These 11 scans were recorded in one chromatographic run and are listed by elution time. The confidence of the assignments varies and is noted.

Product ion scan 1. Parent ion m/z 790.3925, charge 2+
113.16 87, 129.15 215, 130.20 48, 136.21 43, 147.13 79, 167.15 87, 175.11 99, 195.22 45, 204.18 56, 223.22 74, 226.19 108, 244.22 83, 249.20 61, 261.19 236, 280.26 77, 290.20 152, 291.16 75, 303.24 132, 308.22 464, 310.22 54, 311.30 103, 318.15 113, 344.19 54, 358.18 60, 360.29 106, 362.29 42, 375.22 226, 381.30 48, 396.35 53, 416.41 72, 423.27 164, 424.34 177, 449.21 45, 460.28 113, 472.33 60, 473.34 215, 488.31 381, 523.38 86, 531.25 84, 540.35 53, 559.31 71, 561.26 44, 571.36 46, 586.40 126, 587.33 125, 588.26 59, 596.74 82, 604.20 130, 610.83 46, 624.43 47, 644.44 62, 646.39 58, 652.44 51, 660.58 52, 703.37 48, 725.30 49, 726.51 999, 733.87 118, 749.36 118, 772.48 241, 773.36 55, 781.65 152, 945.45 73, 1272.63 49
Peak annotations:
  147.13 y1+ +K
  261.19 y2+ +N
  360.29 y3+ +V
  703.37 y6+ +DEV
  416.41 y7++ +K
  1272.63 y10+ +DYY
  733.87 y11++ +H[Carbamidomethyl]
  308.22 b2+ +LH[Carbamidomethyl]
  423.27 b3+ +D
  586.40 b4+ +Y
  749.36 b5+ +Y
  561.26 b8++ +KDE
  610.83 b9++ +V
  129.15 y1-H2O+
  244.22 y2-NH3+
  571.36 y5-NH3+
  290.20 b2-H2O+
  280.26 a2+
  781.65 precursor-H2O++
  136.21 imm(Y)
Plausible peptides:
  LH[Carbamidomethyl]DYYKDEVVNK (fair)
Neutral mass: 1578.770 Da

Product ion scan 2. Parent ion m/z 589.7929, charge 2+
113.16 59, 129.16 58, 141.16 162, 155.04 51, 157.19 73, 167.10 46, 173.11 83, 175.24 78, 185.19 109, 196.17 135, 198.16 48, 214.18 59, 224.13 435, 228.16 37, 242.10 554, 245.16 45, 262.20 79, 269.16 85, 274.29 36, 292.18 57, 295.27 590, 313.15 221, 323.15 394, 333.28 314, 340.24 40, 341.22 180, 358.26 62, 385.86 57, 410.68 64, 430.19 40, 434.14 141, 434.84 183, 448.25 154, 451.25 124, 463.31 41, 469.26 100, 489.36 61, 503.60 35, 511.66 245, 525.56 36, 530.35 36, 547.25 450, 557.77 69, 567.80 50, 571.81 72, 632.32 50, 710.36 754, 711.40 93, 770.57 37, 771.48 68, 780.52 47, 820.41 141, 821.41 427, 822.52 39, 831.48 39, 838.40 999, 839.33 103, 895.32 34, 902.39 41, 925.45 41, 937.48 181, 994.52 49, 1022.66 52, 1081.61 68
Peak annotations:
  175.24 y1+ +R
  262.20 y2+ +S
  333.28 y3+ +A
  448.25 y4+ +D
  547.25 y5+ +V
  274.29 y5++
  710.36 y6+ +Y
  838.40 y7+ +Q
  937.48 y8+ +V
  141.16 b2+ +[Delta:H(2)C(2)]-GG
  242.10 b3+ +T
  341.22 b4+ +V
  469.26 b5+ +Q
  632.32 b6+ +Y
  157.19 y1-H2O+
  245.16 y2-NH3+
  430.19 y4-H2O+
  530.35 y5-NH3+
  820.41 y7-H2O+
  821.41 y7-NH3+
  224.13 b3-H2O+
  323.15 b4-H2O+
  451.25 b5-H2O+
  113.16 a2+
  214.18 a3+
  313.15 a4+
  711.40 y6+ isotope
  822.52 y7-NH3+ isotope
  839.33 y7+ isotope
Plausible peptides:
  [Delta:H(2)C(2)]-GGTVQYVDASR (good)
Modified residues: an acetaldehyde adduct on the N-terminus | Theoretical neutral mass: 1177.5728 Da | Neutral mass: 1177.571 Da

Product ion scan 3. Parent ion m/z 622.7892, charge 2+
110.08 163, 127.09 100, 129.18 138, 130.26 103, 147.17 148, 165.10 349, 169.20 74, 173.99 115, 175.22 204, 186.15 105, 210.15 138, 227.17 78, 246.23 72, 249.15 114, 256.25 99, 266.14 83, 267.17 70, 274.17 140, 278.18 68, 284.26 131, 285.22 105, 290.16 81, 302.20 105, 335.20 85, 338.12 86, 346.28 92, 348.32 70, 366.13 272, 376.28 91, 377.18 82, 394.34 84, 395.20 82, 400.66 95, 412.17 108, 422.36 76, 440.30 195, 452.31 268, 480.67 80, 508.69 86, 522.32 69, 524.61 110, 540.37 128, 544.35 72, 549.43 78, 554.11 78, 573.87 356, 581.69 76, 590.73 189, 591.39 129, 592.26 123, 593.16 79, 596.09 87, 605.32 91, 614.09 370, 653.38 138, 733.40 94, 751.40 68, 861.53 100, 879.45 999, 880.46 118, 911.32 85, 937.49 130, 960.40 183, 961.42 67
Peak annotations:
  147.17 y1+ +K
  284.26 y2+ +H
  412.17 y3+ +Q
  540.37 y4+ +Q
  653.38 y5+ +L
  879.45 y7+ +PE
  440.30 y7++
  549.43 y8++ +W[Dioxidation]
  366.13 b2+ +M[Oxidation]W[Dioxidation]
  961.42 b7+
  129.18 y1-H2O+
  266.14 y2-H2O+
  394.34 y3-H2O+
  522.32 y4-H2O+
  861.53 y7-H2O+
  338.12 a2+
  614.09 precursor-H2O++
  110.08 imm(H)
  880.46 y7+ isotope
Plausible peptides:
  M[Oxidation]W[Dioxidation]PELQQHK (good)
Modified residues: oxidation on M1 and dioxidation on W2 | Theoretical neutral mass: 1243.5656 Da | Neutral mass: 1243.564 Da

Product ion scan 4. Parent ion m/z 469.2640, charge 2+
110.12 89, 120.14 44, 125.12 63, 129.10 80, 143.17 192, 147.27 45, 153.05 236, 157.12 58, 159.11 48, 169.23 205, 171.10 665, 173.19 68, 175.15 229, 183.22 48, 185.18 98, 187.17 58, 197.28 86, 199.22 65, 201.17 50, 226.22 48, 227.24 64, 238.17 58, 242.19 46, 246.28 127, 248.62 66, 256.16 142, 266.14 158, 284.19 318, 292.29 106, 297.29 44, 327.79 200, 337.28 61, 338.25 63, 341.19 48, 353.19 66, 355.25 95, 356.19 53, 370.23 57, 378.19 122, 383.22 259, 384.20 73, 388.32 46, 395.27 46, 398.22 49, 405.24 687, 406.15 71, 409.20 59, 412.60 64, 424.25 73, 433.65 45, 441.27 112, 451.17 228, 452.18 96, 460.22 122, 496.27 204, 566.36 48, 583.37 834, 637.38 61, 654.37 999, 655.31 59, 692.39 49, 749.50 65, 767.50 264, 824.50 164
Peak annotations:
  175.15 y1+ +R
  246.28 y2+ +A
  383.22 y3+ +H
  496.27 y4+ +L
  583.37 y5+ +S
  292.29 y5++
  654.37 y6+ +A
  327.79 y6++
  767.50 y7+ +L
  824.50 y8+ +G
  171.10 b2+ +[Acetyl]-AG
  284.19 b3+ +L
  355.25 b4+ +A
  692.39 b7+ +SLH
  157.12 y1-H2O+
  566.36 y5-NH3+
  637.38 y6-NH3+
  749.50 y7-H2O+
  153.05 b2-H2O+
  266.14 b3-H2O+
  337.28 b4-H2O+
  424.25 b5-H2O+
  143.17 a2+
  256.16 a3+
  460.22 precursor-H2O++
  110.12 imm(H)
  384.20 y3+ isotope
  655.31 y6+ isotope
Plausible peptides:
  [Acetyl]-AGLASLHAR (fair)
Neutral mass: 936.513 Da

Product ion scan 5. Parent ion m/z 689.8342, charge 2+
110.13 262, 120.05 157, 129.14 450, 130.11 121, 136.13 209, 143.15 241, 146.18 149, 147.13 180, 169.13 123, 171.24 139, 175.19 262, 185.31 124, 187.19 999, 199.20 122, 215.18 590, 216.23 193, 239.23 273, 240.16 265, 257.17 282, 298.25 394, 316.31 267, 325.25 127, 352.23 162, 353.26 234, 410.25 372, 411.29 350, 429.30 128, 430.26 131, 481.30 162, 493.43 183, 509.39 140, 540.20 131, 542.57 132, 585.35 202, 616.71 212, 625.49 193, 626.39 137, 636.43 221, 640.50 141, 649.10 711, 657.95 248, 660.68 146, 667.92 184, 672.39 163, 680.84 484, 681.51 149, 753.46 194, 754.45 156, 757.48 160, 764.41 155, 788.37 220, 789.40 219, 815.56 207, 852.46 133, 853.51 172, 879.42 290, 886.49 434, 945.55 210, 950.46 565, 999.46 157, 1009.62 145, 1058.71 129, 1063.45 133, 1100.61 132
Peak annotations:
  175.19 y1+ +R
  325.25 y6++
  764.41 y7+ +N[Deamidated]
  879.42 y8+ +D
  950.46 y9+ +A
  1063.45 y10+ +I
  215.18 b2+ +TL
  316.31 b3+ +T
  429.30 b4+ +I
  886.49 b9+
  298.25 b3-H2O+
  187.19 a2+
  680.84 precursor-H2O++
Plausible peptides:
  TLTIADN[Deamidated]GVGM[Oxidation]NR (firm)
Modified residues: deamidation on N7 and oxidation on M11 | Theoretical neutral mass: 1377.6558 Da | Neutral mass: 1377.654 Da

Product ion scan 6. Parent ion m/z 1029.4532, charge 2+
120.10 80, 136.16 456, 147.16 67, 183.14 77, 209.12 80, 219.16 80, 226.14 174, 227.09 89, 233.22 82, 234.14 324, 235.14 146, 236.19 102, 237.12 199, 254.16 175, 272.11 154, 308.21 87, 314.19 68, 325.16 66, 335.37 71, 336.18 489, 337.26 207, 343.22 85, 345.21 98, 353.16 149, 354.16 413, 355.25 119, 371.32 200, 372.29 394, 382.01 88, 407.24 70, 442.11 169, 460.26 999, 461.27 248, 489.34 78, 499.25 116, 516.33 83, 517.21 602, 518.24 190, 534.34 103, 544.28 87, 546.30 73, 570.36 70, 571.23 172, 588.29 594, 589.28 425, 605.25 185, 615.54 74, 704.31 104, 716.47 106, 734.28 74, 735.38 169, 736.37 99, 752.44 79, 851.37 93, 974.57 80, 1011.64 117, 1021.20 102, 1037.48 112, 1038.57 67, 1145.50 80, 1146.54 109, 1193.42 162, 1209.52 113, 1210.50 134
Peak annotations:
  147.16 y1+ +K
  234.14 y2+ +S
  460.26 y4+ +PE
  589.28 y5+ +E
  704.31 y6+ +D
  1193.42 y11+
  272.11 b2+ +[Acetyl]-QT
  371.32 b3+ +V
  534.34 b4+ +Y
  605.25 b5+ +A
  752.44 b6+ +F
  1037.48 b9+ +LGD
  345.21 y3-H2O+
  571.23 y5-H2O+
  254.16 b2-H2O+
  353.16 b3-H2O+
  354.16 b3-NH3+
  516.33 b4-H2O+
  517.21 b4-NH3+
  588.29 b5-NH3+
  734.28 b6-H2O+
  735.38 b6-NH3+
  343.22 a3+
  120.10 imm(F)
  136.16 imm(Y)
  355.25 b3-NH3+ isotope
  461.27 y4+ isotope
  518.24 b4-NH3+ isotope
  736.37 b6-NH3+ isotope
  1038.57 b9+ isotope
Plausible peptides:
  [Acetyl]-QTVYAFLGDGEMDEPESK (good)
Modified residues: acetylation on the N-terminus | Theoretical neutral mass: 2056.8936 Da | Neutral mass: 2056.892 Da

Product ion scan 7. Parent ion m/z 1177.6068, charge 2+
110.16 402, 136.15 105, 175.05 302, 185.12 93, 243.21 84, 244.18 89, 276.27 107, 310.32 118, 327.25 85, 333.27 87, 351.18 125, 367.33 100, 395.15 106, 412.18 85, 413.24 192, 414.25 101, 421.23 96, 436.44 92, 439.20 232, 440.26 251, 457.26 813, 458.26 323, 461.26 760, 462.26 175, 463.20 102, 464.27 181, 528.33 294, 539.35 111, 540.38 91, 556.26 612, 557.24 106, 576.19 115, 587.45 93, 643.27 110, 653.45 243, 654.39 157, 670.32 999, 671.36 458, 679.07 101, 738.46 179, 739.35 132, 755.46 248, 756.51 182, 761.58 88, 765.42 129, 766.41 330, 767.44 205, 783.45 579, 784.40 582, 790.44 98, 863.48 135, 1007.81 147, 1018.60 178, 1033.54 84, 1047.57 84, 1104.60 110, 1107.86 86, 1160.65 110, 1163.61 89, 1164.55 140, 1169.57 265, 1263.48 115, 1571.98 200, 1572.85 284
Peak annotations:
  175.05 y1+ +R
  276.27 y2+ +T
  461.26 y4+ +GQ
  576.19 y5+ +D
  1163.61 y11+
  1571.98 y15+
  457.26 b3+ +W[Dioxidation]TH
  556.26 b4+ +V
  670.32 b5+ +N
  783.45 b6+ +I
  439.20 b3-H2O+
  765.42 b6-H2O+
  766.41 b6-NH3+
  863.48 b7-NH3+
  528.33 a4+
  755.46 a6+
  110.16 imm(H)
  458.26 b3+ isotope
  462.26 y4+ isotope
  557.24 b4+ isotope
  671.36 b5+ isotope
  767.44 b6-NH3+ isotope
Plausible peptides:
  W[Dioxidation]THVNIPLVVSTITGQDGQTR (good)
Modified residues: dioxidation on W1 | Theoretical neutral mass: 2353.2026 Da | Neutral mass: 2353.199 Da

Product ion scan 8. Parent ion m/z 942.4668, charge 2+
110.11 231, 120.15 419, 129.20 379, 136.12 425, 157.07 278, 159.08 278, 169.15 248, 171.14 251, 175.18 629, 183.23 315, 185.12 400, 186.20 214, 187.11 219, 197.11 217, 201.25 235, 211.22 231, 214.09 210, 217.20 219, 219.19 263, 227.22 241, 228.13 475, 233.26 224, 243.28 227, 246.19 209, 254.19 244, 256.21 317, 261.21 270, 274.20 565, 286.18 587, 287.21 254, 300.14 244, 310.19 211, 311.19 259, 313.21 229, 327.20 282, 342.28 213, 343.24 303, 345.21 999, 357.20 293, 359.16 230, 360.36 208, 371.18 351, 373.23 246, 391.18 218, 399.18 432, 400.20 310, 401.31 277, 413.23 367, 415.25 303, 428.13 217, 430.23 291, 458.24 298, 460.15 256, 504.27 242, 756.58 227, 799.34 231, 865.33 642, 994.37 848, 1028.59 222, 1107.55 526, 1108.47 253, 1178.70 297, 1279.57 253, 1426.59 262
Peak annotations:
  175.18 y1+ +R
  460.15 y4+ +DAV
  865.33 y8+
  994.37 y9+ +E
  1107.55 y10+ +I
  1178.70 y11+ +A
  1279.57 y12+ +T
  1426.59 y13+ +F
  159.08 b2+ +AS
  458.24 b5+ +DAL
  157.07 y1-H2O+
  246.19 a3+
  430.23 a5+
  256.21 y2-H2O+ or b3-H2O+
  274.20 y2+ or b3+
  327.20 b4-H2O+ or y3-H2O+
  345.21 y3+ or b4+
  120.15 imm(F)
  136.12 imm(Y)
  1108.47 y10+ isotope
Plausible peptides:
  ASDALFTAIEGNYADAVR (good)
Modified residues: none | Theoretical neutral mass: 1882.9061 Da | Neutral mass: 1882.919 Da

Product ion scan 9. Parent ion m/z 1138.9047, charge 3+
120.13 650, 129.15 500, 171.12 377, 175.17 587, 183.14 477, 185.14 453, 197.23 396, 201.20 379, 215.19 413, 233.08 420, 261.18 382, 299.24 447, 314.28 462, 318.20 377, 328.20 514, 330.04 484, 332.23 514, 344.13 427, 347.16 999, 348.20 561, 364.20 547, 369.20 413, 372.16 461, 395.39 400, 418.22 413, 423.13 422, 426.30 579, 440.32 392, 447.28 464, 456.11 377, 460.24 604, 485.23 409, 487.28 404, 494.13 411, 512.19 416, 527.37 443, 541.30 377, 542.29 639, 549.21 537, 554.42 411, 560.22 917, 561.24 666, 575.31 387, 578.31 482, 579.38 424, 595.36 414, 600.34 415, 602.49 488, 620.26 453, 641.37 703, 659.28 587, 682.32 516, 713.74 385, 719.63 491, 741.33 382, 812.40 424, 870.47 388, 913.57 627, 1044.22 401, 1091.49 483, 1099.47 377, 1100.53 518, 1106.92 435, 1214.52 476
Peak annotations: no assignments
Plausible peptides: unassigned
Neutral mass: 3413.692 Da

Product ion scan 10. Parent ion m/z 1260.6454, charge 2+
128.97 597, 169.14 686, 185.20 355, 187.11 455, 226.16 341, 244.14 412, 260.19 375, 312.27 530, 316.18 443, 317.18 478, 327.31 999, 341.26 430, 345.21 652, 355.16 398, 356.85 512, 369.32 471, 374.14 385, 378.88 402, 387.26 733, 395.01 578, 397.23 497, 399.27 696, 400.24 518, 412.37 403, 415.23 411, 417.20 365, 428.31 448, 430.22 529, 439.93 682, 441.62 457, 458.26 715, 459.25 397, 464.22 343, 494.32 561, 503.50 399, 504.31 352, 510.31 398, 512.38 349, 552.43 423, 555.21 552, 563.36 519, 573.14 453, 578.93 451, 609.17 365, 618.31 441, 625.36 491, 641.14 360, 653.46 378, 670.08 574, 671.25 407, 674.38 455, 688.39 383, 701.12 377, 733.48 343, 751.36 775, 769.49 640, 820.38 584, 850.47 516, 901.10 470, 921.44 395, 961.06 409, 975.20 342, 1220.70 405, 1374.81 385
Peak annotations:
  317.18 y3+ +AVK
  751.36 y7+
  850.47 y8+ +V
  1220.70 y11+ +DK[Formyl]V
  187.11 b2+ +DA
  345.21 b4+ +TG
  458.26 b5+ +I
  573.14 b6+ +D
  769.49 b8+ +PV
  260.19 a3+
Plausible peptides:
  DATGIDPVSLIAFDK[Formyl]VVM[Oxidation]TADAVK (speculative)
Neutral mass: 2519.276 Da

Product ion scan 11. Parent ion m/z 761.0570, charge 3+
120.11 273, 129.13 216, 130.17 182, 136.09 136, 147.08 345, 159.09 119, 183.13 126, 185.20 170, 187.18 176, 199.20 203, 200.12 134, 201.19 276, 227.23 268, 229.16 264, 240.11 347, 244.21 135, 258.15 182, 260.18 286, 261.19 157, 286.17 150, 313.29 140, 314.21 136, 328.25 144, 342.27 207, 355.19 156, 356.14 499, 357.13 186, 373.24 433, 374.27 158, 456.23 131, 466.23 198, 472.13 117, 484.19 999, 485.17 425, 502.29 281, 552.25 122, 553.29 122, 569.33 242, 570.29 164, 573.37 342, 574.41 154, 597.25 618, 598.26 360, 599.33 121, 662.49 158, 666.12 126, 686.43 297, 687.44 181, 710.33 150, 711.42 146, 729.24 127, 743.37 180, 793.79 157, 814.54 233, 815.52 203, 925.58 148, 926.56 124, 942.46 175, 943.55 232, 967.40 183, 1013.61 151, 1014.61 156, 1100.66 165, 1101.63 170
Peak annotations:
  147.08 y1+ +K
  260.18 y2+ +L
  373.24 y3+ +I
  187.18 y3++
  502.29 y4+ +E
  573.37 y5+ +A
  686.43 y6+ +L
  814.54 y7+ +Q
  942.46 y8+ +Q
  1013.61 y9+ +A
  1100.66 y10+ +S
  729.24 y14++
  356.14 b3+ +ED[Dehydrated]E
  484.19 b4+ +Q
  597.25 b5+ +I
  710.33 b6+ +L
  129.13 y1-H2O+
  925.58 y8-NH3+
  374.27 y3+ isotope
  485.17 b4+ isotope
  574.41 y5+ isotope
Plausible peptides:
  ED[Dehydrated]EQILDIGDASAQQLAEILK (tentative)
  E[Dehydrated]DEQILDIGDASAQQLAEILK (speculative)
  EDE[Dehydrated]QILDIGDASAQQLAEILK (speculative)
  EDEQILD[Dehydrated]IGDASAQQLAEILK (speculative)
These differ only in where the modification sits.
Neutral mass: 2280.149 Da

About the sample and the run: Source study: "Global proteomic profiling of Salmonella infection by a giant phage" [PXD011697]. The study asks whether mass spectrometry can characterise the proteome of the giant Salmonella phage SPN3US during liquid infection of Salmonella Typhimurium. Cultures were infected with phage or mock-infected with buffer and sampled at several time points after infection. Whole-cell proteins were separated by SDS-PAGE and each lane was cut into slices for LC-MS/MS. Conditions of this sample: organism: Salmonella enterica serovar Typhimurium; material: cells; medium: M9CA medium with glucose. Proteins were proteolysed with trypsin. Note that the instrument was Orbitrap Fusion Lumos. Expect fragment mass errors of up to 0.5 m/z.